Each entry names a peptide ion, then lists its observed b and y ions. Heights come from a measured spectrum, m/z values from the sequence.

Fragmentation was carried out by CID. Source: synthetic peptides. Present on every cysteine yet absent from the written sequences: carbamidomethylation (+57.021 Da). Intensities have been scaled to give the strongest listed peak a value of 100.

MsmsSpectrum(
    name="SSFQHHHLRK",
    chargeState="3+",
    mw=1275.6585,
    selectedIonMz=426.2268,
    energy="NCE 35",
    mz=np.array([147.113, 175.071, 277.182, 294.132, 303.214, 322.140, 345.712, 362.662, 414.241, 416.298, 431.191, 450.198, 478.270, 487.733, 551.805, 553.357, 565.784, 587.257, 595.320, 690.416, 724.316, 827.475, 861.375, 974.459]),
    i=np.array([5, 6, 9, 1, 1, 1, 9, 4, 40, 6, 1, 1, 15, 8, 100, 3, 6, 3, 21, 1, 4, 1, 1, 1]),
    ion=["y1", "b2", "y4²⁺", "b5²⁺", "y2", "b3", "y5²⁺", "b6²⁺", "y6²⁺", "y3", "b7²⁺", "b4", "y7²⁺", "b8²⁺", "y8²⁺", "y4", "b9²⁺", "b5", "y9²⁺", "y5", "b6", "y6", "b7", "b8"]
)

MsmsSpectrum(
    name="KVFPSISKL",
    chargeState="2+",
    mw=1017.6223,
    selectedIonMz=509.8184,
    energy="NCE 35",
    mz=np.array([228.171, 260.197, 274.176, 280.166, 322.703, 347.229, 375.239, 380.224, 396.237, 444.271, 460.313, 472.292, 547.345, 559.324, 644.398, 672.408, 759.440, 791.466, 887.535, 890.535]),
    i=np.array([10, 7, 1, 2, 1, 18, 33, 1, 6, 38, 2, 2, 4, 2, 75, 28, 35, 100, 17, 51]),
    ion=["b2", "y2", "y5²⁺", "b5²⁺", "y6²⁺", "y3", "b3", "b7²⁺", "y7²⁺", "b8²⁺", "y4", "b4", "y5", "b5", "y6", "b6", "b7", "y7", "b8", "y8"]
)

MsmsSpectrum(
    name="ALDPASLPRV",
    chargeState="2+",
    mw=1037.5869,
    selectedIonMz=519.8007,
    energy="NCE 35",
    mz=np.array([185.128, 274.187, 286.182, 300.155, 321.700, 370.227, 371.240, 397.208, 427.740, 461.261, 468.245, 484.282, 484.324, 555.277, 571.356, 642.393, 668.361, 739.446, 765.414, 854.473, 921.515, 967.557]),
    i=np.array([14, 1, 1, 39, 1, 100, 30, 2, 77, 7, 8, 15, 15, 8, 16, 5, 19, 77, 1, 37, 1, 1]),
    ion=["b2", "y2", "y5²⁺", "b3", "y6²⁺", "y7²⁺", "y3", "b4", "y8²⁺", "b9²⁺", "b5", "y9²⁺", "y4", "b6", "y5", "y6", "b7", "y7", "b8", "y8", "b9", "y9"]
)

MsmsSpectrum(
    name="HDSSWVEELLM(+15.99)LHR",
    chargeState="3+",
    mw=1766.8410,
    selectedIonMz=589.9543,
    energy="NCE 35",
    mz=np.array([175.119, 213.135, 214.082, 253.093, 286.652, 307.122, 312.178, 340.125, 343.194, 356.656, 399.736, 421.177, 425.262, 427.157, 464.258, 485.699, 528.779, 542.241, 572.297, 578.313, 598.783, 613.237, 671.353, 672.300, 685.381, 712.305, 714.869, 728.842, 758.385, 797.372, 798.465, 815.898, 841.348, 927.508, 970.390, 1056.551, 1083.474, 1155.619, 1196.558, 1341.698, 1343.594, 1428.730, 1456.678]),
    i=np.array([14, 1, 1, 22, 3, 4, 43, 3, 14, 6, 20, 12, 45, 9, 13, 37, 16, 32, 100, 27, 14, 35, 6, 23, 85, 54, 13, 4, 75, 49, 45, 83, 35, 20, 63, 17, 27, 1, 5, 2, 5, 1, 6]),
    ion=["y1", "y3²⁺", "b4²⁺", "b2", "y4²⁺", "b5²⁺", "y2", "b3", "y5²⁺", "b6²⁺", "y6²⁺", "b7²⁺", "y3", "b4", "y7²⁺", "b8²⁺", "y8²⁺", "b9²⁺", "y4", "y9²⁺", "b10²⁺", "b5", "y10²⁺", "b11²⁺", "y5", "b6", "y11²⁺", "b12²⁺", "y12²⁺", "b13²⁺", "y6", "y13²⁺", "b7", "y7", "b8", "y8", "b9", "y9", "b10", "y10", "b11", "y11", "b12"]
)

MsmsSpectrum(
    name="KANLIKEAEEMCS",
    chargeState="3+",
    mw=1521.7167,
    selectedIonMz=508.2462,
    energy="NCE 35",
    mz=np.array([200.139, 214.137, 266.081, 270.679, 314.182, 334.726, 397.121, 399.248, 427.266, 434.766, 492.194, 499.287, 526.164, 540.350, 563.809, 605.278, 629.329, 655.206, 662.300, 668.445, 697.818, 709.344, 726.243, 797.488, 855.286, 868.525, 983.381, 1126.610]),
    i=np.array([1, 1, 6, 1, 1, 1, 3, 1, 2, 2, 1, 13, 2, 5, 15, 1, 27, 2, 1, 1, 1, 100, 1, 1, 1, 1, 1, 1]),
    ion=["b2", "b4²⁺", "y2", "b5²⁺", "b3", "b6²⁺", "y3", "b7²⁺", "b4", "b8²⁺", "y8²⁺", "b9²⁺", "y4", "b5", "b10²⁺", "y10²⁺", "b11²⁺", "y5", "y11²⁺", "b6", "y12²⁺", "b12²⁺", "y6", "b7", "y7", "b8", "y8", "b10"]
)

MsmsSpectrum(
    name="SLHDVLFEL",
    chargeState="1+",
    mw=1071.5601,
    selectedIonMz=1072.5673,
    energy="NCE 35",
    mz=np.array([338.182, 408.213, 453.209, 521.297, 552.278, 620.365, 665.362, 735.392, 812.430, 872.451, 941.473, 985.535]),
    i=np.array([1, 1, 9, 1, 24, 2, 38, 1, 60, 16, 100, 1]),
    ion=["b3", "y3", "b4", "y4", "b5", "y5", "b6", "y6", "b7", "y7", "b8", "y8"]
)

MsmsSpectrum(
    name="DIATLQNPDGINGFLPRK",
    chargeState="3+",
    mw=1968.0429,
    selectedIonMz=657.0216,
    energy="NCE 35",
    mz=np.array([200.637, 229.118, 257.179, 300.155, 303.214, 330.713, 359.224, 400.267, 401.203, 416.245, 501.298, 513.351, 514.287, 607.338, 642.346, 660.419, 664.359, 717.441, 728.389, 756.389, 784.931, 831.484, 835.455, 853.441, 870.973, 911.976, 927.515, 944.568, 968.468, 1001.589, 1025.490, 1116.616, 1138.574, 1213.669, 1309.638]),
    i=np.array([1, 8, 1, 4, 1, 1, 1, 3, 6, 2, 4, 2, 6, 23, 13, 1, 7, 3, 64, 6, 32, 3, 50, 3, 100, 6, 1, 1, 1, 1, 1, 1, 1, 1, 1]),
    ion=["y3²⁺", "b2", "y4²⁺", "b3", "y2", "y5²⁺", "y6²⁺", "y3", "b4", "y7²⁺", "y9²⁺", "y4", "b5", "y11²⁺", "b6", "y5", "y12²⁺", "y6", "y13²⁺", "b7", "y14²⁺", "y7", "y15²⁺", "b8", "y16²⁺", "b17²⁺", "y17²⁺", "y8", "b9", "y9", "b10", "y10", "b11", "y11", "b13"]
)

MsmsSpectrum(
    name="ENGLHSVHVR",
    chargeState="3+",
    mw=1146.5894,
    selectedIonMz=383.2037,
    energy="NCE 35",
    mz=np.array([175.119, 206.127, 244.093, 255.661, 274.187, 276.132, 299.177, 301.114, 369.182, 411.246, 424.248, 437.712, 452.759, 487.246, 509.781, 510.315, 551.257, 597.347, 638.289, 734.406, 737.358]),
    i=np.array([4, 33, 5, 6, 20, 1, 64, 2, 4, 36, 12, 2, 100, 2, 12, 12, 2, 3, 1, 1, 1]),
    ion=["y1", "y3²⁺", "b2", "y4²⁺", "y2", "b5²⁺", "y5²⁺", "b3", "b7²⁺", "y3", "y7²⁺", "b8²⁺", "y8²⁺", "b9²⁺", "y9²⁺", "y4", "b5", "y5", "b6", "y6", "b7"]
)

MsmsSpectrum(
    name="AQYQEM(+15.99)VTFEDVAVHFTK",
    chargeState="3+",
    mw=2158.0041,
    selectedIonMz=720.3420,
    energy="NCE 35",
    mz=np.array([248.160, 266.648, 316.182, 351.700, 363.166, 395.229, 401.235, 491.225, 523.269, 532.288, 596.803, 620.267, 647.327, 696.862, 702.393, 767.303, 770.379, 801.462, 834.901, 866.371, 882.898, 898.930, 916.489, 956.433, 1006.957, 1044.491, 1045.531, 1114.487, 1192.600, 1293.647, 1358.557, 1528.662, 1668.794]),
    i=np.array([2, 1, 3, 2, 14, 9, 5, 8, 2, 17, 11, 10, 21, 21, 83, 7, 21, 7, 69, 9, 7, 100, 8, 9, 9, 2, 7, 1, 6, 8, 2, 1, 1]),
    ion=["y2", "y4²⁺", "y5²⁺", "y6²⁺", "b3", "y3", "y7²⁺", "b4", "y9²⁺", "y4", "y10²⁺", "b5", "y11²⁺", "y12²⁺", "y6", "b6", "y13²⁺", "y7", "y14²⁺", "b7", "b15²⁺", "y15²⁺", "y8", "b16²⁺", "b17²⁺", "y17²⁺", "y9", "b9", "y10", "y11", "b11", "b13", "y14"]
)

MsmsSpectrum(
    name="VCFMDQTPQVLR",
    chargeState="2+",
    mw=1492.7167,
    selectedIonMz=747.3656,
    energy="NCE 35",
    mz=np.array([260.106, 288.203, 357.219, 387.271, 407.175, 421.248, 478.762, 515.330, 538.215, 544.282, 612.383, 617.816, 653.242, 697.831, 713.430, 781.301, 841.489, 882.348, 956.516, 979.401, 1087.556, 1107.460, 1206.528, 1234.625, 1319.612, 1394.656]),
    i=np.array([14, 13, 1, 6, 15, 1, 1, 3, 7, 1, 100, 8, 17, 8, 41, 15, 27, 35, 33, 1, 24, 5, 16, 49, 20, 1]),
    ion=["b2", "y2", "y6²⁺", "y3", "b3", "y7²⁺", "y8²⁺", "y4", "b4", "y9²⁺", "y5", "y10²⁺", "b5", "y11²⁺", "y6", "b6", "y7", "b7", "y8", "b8", "y9", "b9", "b10", "y10", "b11", "y11"]
)

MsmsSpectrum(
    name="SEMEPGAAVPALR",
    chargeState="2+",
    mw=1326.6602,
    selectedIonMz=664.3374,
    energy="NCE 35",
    mz=np.array([217.082, 288.203, 348.122, 349.221, 359.240, 377.732, 426.259, 456.293, 477.165, 490.780, 555.361, 556.300, 574.218, 626.398, 631.239, 697.436, 702.276, 754.457, 773.313, 851.510, 872.382, 969.435, 980.552, 1040.472, 1111.593, 1153.556]),
    i=np.array([3, 1, 5, 1, 1, 1, 13, 34, 34, 3, 10, 10, 1, 11, 2, 2, 8, 3, 8, 100, 28, 1, 4, 1, 2, 1]),
    ion=["b2", "y2", "b3", "y7²⁺", "y3", "y8²⁺", "y9²⁺", "y4", "b4", "y10²⁺", "y5", "y11²⁺", "b5", "y6", "b6", "y7", "b7", "y8", "b8", "y9", "b9", "b10", "y10", "b11", "y11", "b12"]
)

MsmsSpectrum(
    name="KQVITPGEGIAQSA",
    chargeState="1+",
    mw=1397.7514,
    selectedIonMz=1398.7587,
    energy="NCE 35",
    mz=np.array([469.313, 489.267, 546.288, 570.361, 667.414, 675.331, 724.435, 732.352, 829.405, 853.478, 910.499, 930.453, 1023.583, 1043.537, 1094.620, 1142.605, 1222.679, 1270.664, 1309.711]),
    i=np.array([1, 1, 1, 3, 1, 1, 1, 2, 100, 13, 3, 26, 18, 3, 14, 2, 24, 4, 16]),
    ion=["b4", "y5", "y6", "b5", "b6", "y7", "b7", "y8", "y9", "b8", "b9", "y10", "b10", "y11", "b11", "y12", "b12", "y13", "b13"]
)